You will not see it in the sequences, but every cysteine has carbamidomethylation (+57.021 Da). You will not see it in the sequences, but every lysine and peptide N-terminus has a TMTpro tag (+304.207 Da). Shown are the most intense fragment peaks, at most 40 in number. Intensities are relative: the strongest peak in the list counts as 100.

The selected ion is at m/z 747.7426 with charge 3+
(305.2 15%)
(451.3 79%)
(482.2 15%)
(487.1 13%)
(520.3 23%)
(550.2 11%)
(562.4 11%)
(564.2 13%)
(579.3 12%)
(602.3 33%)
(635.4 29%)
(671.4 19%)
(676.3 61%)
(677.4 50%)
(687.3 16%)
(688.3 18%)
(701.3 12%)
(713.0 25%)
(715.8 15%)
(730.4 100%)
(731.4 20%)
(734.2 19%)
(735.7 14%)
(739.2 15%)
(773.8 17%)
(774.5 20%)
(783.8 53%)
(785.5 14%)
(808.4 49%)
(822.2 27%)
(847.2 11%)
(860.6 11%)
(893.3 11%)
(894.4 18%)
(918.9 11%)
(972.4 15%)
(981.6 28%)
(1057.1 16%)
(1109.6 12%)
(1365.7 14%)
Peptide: TPVQYSQQQNSPQK, almost certain
Cleavages seen: 7 of 13
From protein: Proliferation marker protein Ki-67 (MKI67, P46013)
Location: 347-360
Species: Homo sapiens
Observed mass: 2240.206 Da
Residues the ladder does not order: P2-V3, S6-S11
Assignments: 451.3 [y1] | 562.4 [y2-NH3] | 579.3 [y2] | 602.3 [b3] | 676.3 [y3] | 730.4 [b4] | 731.4 [b4 13C] | 774.5 [b11-H2O²⁺] | 783.8 [b11²⁺] | 893.3 [b5] | 918.9 [y13²⁺]

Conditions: The specimen is from Homo sapiens. The sample: strain: HEK293; material: streptavidin pulldown of cell lysate; extract: biotinylated proteins (BASU proximity labelling, streptavidin enrichment); mixed conditions: ZIKV sfRNA-BoxB or control RNA motif, Zika virus or mock infection. Protease used: trypsin. How were the spectra acquired? On Q Exactive HF, using CID. Fragment tolerance: 0.5 m/z.